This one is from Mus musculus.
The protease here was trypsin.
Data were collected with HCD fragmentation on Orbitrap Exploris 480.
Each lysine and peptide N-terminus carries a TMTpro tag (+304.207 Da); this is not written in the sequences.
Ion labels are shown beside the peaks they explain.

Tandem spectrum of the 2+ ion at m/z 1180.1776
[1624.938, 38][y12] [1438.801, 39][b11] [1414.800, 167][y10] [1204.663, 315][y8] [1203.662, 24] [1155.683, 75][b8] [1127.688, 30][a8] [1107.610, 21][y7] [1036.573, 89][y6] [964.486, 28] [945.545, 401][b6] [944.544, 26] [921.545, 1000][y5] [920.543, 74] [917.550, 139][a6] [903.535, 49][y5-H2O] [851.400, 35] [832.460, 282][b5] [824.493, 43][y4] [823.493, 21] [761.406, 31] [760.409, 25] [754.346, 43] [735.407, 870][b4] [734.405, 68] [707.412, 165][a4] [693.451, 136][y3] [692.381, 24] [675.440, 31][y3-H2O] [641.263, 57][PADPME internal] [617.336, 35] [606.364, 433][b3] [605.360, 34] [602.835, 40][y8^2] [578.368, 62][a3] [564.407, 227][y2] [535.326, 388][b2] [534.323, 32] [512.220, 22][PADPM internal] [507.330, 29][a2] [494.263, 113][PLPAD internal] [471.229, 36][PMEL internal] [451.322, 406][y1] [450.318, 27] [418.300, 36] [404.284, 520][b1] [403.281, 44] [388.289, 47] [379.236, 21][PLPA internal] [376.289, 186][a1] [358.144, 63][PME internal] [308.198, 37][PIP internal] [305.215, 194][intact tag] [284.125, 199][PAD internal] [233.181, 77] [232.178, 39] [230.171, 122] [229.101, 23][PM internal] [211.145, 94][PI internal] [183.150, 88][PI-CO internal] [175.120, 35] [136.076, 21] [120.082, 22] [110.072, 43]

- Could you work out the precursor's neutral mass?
  The value is 2358.341 Da, the product of (m/z − 1.00728) and 2.

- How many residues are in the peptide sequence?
  Residue count: 16.

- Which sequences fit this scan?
  1. VMAEPIPLPADPMELK, confident, 99%

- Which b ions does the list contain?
  b1, b2, b3, b4, b5, b6, b8 and b11.

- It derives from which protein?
  Surfeit locus protein 1 (Surf1, P09925), residues 105 to 120.

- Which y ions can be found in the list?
  y1, y2, y3, y4, y5, y6, y7, y8, y10 and y12.

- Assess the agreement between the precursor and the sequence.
  Since the calculated m/z is 1180.1667, the error works out to +9.3 ppm.